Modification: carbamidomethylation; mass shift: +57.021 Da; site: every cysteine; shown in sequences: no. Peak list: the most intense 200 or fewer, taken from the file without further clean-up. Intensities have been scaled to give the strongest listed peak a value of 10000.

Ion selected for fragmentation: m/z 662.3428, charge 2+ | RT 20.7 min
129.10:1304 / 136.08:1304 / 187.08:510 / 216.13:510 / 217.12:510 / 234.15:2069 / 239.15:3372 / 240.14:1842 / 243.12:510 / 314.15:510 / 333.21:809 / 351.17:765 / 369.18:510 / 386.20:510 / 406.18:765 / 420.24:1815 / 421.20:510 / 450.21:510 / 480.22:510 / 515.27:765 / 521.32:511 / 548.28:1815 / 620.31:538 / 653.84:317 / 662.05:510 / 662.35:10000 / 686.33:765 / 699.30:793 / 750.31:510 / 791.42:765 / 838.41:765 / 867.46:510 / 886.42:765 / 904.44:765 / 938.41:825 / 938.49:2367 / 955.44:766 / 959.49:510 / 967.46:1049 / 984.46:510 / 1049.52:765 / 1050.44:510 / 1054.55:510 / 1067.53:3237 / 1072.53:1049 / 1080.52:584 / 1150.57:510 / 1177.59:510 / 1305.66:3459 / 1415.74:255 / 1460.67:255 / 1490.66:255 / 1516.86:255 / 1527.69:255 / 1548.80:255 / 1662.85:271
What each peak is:
129.10 y_1-H2O
216.13 y_2-H2O
217.12 y_2-NH3
234.15 y_2
239.15 b_2-H2O
240.14 b_2-NH3
333.21 y_3
369.18 b_3-NH3
386.20 b_3
420.24 y_4
515.27 b_4-H2O
653.84 precursor-NH3^2
662.35 precursor^2
791.42 y_7
886.42 b_7-H2O
904.44 b_7
938.49 y_8
1049.52 y_9-H2O
1067.53 y_9
1072.53 b_9-H2O
1177.59 b_10
Sequences that fit:
- QKEFEELSVSK [very high]
Mods: none | Calculated mass: 1322.6718 Da | Error: -0.6 ppm | Intensity explained: 59% | Bond coverage: 7 of 10 | Precursor neutral mass: 1322.671 Da

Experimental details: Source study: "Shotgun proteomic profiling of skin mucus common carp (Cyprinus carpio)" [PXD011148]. The analysed material came from Cyprinus carpio. Sample conditions: material: skin mucus; treatment: Ichthyophthirius multifiliis exposure by cohabitation; time: 9 days post-exposure; group: exposed 9 days. Digestion protease: trypsin. Run on TripleTOF 5600.